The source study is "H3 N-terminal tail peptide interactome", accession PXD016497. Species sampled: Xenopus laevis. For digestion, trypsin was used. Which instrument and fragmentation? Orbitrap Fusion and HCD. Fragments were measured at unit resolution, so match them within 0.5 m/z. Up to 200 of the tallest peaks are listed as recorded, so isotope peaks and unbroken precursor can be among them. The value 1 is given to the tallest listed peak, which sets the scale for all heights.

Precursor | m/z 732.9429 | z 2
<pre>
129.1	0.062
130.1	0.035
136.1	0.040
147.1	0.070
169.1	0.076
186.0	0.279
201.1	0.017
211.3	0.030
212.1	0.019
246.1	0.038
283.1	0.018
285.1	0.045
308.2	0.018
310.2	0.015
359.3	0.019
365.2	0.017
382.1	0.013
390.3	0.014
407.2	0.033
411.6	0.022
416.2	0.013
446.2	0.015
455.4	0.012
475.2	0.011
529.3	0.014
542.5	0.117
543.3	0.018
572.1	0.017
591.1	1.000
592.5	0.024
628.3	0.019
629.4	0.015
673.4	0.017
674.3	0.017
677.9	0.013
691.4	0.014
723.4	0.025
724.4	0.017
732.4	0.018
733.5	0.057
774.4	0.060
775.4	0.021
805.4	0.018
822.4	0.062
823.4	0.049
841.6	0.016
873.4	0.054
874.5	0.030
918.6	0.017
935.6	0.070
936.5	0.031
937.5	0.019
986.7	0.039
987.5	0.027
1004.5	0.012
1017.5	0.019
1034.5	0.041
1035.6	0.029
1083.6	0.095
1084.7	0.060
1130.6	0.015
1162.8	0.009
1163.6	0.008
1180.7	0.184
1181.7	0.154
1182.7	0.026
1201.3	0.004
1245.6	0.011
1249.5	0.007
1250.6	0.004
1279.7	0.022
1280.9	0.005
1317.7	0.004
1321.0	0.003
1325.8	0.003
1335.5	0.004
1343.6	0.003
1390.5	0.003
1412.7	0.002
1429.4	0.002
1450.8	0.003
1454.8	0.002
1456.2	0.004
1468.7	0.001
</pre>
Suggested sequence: GQVPPLVTTNVLVK [99%]
Formula: C67H117N17O19; Calculated monoisotopic mass: 1463.8712 Da; Intensity explained: 66%; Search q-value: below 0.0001; Observed mass: 1463.871 Da; Order not fixed by the main ion series: G1-Q2, V7-L12
Annotation: 129.1 [y1-H2O], 147.1 [y1], 169.1 [b2-NH3], 186.0 [b2], 246.1 [y2], 285.1 [b3], 542.5 [y10++], 591.1 [y11++], 592.5 [b6], 873.4 [y8], 874.5 [y8 isotope], 986.7 [y9], 987.5 [y9 isotope], 1083.6 [y10], 1084.7 [y10 isotope], 1180.7 [y11], 1181.7 [y11 isotope], 1279.7 [y12], 1280.9 [y12 isotope]